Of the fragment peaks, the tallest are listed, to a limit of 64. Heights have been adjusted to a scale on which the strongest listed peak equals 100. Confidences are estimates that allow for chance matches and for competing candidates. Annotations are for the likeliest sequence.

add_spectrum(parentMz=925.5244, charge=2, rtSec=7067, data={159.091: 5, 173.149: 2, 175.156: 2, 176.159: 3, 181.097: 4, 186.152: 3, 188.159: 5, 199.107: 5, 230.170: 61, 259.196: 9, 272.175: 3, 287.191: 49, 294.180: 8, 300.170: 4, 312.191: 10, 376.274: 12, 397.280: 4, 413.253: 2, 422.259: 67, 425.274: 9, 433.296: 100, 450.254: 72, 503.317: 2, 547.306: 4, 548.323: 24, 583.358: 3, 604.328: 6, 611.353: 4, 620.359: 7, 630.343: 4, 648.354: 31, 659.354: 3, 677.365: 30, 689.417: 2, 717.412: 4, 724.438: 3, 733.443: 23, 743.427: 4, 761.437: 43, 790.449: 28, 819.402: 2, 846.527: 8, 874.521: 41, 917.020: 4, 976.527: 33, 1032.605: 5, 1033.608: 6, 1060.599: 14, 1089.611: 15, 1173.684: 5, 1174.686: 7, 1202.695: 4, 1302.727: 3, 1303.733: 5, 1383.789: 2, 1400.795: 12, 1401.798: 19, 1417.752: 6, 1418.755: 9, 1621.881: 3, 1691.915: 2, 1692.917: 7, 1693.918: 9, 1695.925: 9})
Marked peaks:
433.296: y2+
450.254: b2+
422.259: a2+
230.170: intact tag
287.191: b1+
761.437: b5+
874.521: b6+
976.527: y6+
648.354: b4+
677.365: y4+
790.449: y5+
548.323: y3+
733.443: a5+
1401.798: y10+ 13C
1089.611: y7+
1060.599: b7+
376.274: y1+
1400.795: y10+
312.191: PTL internal
1418.755: b10+ 13C
425.274: PTLL internal
259.196: a1+
294.180: PTL-H2O internal
846.527: a6+
620.359: a4+
1174.686: b8+ 13C
1033.608: a7+ 13C
1417.752: b10+
1303.733: y9+
1173.684: b8+
1032.605: a7+
159.091: immonium W
199.107: PT internal
743.427: b5-H2O+
1202.695: y8+
611.353: PTLLW internal
181.097: PT-H2O internal
630.343: b4-H2O+
300.170: LW internal
547.306: b3+
659.354: y4-H2O+
272.175: LW-CO internal
724.438: PTLLWI internal
1302.727: b9+
413.253: LLW internal
Suggested sequence: (+229.16)-GYPTLLWIEDGK(+229.16)
Certainty: 99%
Modified residues: a TMT 6/10/11-plex tag on the N-terminus and a TMT 6/10/11-plex tag on K12 | Molecular formula: C82[13C]8H138N16[15N]2O23 | Monoisotopic mass: 1849.0391 Da | Explained intensity: 92% | Protein match: Thioredoxin domain-containing protein 5 homolog (prtp, Q9VYV3) | Neutral mass: 1849.034 Da | Order not shown by the fragments: none

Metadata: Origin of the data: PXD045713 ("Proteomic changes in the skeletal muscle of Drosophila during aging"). Organism of origin: Drosophila melanogaster. Recorded for this sample: run type: fraction series; strain: w1118; material: thorax (skeletal muscle), male; mixed conditions: age 1 week and 8 weeks; fraction: 2. Digest: trypsin. Spectra from Orbitrap Fusion, fragmentation method HCD.